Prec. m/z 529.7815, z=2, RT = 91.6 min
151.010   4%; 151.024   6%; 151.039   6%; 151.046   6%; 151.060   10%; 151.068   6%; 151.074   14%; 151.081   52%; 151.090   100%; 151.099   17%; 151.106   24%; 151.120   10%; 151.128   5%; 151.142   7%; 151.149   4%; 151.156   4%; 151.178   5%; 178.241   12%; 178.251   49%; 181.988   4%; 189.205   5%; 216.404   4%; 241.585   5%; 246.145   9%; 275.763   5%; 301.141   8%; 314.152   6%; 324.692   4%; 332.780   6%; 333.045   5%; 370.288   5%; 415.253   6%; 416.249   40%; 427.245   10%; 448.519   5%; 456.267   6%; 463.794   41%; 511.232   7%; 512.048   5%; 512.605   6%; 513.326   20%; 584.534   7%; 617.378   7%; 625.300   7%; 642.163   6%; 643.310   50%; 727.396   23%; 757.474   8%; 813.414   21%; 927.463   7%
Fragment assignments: {"y2 +NL": 246.145, "y4 +GL": 416.249, "y7 +PDV": 727.396, "b6": 643.310, "b8 +GL": 813.414, "b9 +N": 927.463, "b3-H2O": 314.152, "b6-H2O": 625.300}
Peptide matches:
- ISMPDVGLNL (0.90)
Modifications: none | Theoretical neutral mass: 1057.5478 Da | Matched intensity: 23% | Bond coverage: 4 of 9 | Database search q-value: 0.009 | Measured neutral mass: 1057.548 Da | Residues whose order the peaks leave open: I1-M3, P4-V6, G7-L8

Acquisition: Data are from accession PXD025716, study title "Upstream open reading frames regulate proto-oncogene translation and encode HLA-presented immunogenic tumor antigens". Source species: Homo sapiens. Sample conditions: material: CD34-enriched hematopoietic progenitor cells from mobilized blood; clinical group: benign (no hematological malignancy); extract: HLA class I peptides (W6/32 immunoaffinity); method: nano-LC-MS/MS, Orbitrap Fusion Lumos, CID, positive. Protease digestion: not performed. Precursor fragmentation: CID.